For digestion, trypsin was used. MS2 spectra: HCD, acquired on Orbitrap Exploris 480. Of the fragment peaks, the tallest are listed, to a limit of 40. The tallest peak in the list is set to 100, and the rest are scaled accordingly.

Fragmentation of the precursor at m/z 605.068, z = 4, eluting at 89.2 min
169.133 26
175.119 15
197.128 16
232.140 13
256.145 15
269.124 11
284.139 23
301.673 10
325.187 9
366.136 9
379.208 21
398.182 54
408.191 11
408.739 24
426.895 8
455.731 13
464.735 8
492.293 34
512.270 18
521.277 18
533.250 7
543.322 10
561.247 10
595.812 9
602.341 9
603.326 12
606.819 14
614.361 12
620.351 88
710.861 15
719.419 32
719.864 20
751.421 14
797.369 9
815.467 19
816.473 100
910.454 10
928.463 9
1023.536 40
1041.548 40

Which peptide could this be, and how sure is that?
1. EPHGVTGHIIPWNYPVQIFGR (99%)

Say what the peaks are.
PV-28 internal 169.133, y1 175.119, PV internal 197.128, y2 232.140, PW-28 internal 256.145, PW internal 284.139, PVQ internal 325.187, y3 379.208, PWN internal 398.182, b8^2 408.191, y7^2 408.739, b9-18^2 455.731, b9^2 464.735, y4 492.293, b10-18^2 512.270, b10^2 521.277, PWNY internal 561.247, y5-17 603.326, y5 620.351, b13-18^2 710.861, y6 719.419, b13^2 719.864, b8-18 797.369, y7 816.473, b9-18 910.454, b9 928.463, b10-18 1023.536, b10 1041.548

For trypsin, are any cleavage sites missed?
Zero missed sites.